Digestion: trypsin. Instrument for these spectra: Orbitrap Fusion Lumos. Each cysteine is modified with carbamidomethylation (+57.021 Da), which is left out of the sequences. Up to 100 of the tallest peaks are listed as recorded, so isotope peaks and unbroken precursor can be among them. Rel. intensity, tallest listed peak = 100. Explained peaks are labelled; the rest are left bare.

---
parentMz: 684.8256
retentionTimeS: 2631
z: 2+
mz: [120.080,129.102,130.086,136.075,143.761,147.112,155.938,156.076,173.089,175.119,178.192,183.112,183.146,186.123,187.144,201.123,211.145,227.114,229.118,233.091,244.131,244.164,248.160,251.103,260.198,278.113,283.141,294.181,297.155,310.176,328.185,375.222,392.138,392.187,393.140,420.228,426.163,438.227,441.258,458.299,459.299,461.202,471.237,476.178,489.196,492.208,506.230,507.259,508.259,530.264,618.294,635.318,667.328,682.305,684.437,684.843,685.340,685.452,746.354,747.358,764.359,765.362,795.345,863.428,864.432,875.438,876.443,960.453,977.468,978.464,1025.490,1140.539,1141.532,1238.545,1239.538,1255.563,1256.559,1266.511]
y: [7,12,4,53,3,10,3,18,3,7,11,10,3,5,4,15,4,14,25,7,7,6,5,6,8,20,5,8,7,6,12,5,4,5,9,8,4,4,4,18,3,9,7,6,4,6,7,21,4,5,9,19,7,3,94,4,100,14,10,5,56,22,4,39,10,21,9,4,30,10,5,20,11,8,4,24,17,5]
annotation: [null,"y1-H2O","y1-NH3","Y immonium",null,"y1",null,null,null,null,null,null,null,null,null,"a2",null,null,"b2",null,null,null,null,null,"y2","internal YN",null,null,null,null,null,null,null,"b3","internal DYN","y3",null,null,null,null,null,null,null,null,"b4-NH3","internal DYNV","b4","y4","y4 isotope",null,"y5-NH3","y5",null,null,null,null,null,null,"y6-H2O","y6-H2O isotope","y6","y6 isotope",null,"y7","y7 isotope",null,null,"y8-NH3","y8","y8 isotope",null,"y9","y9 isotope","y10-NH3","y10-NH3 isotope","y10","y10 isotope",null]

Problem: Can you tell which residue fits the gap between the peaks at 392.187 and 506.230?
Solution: The gap comes to 114.043. The residue that fits is asparagine (N), residue mass 114.043.

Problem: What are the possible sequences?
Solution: IDYNVEQSCIK (0.99)

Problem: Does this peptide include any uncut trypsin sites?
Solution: None present.

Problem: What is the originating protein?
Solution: Syntaxin-16 (STX16, O14662), residues 271 to 281.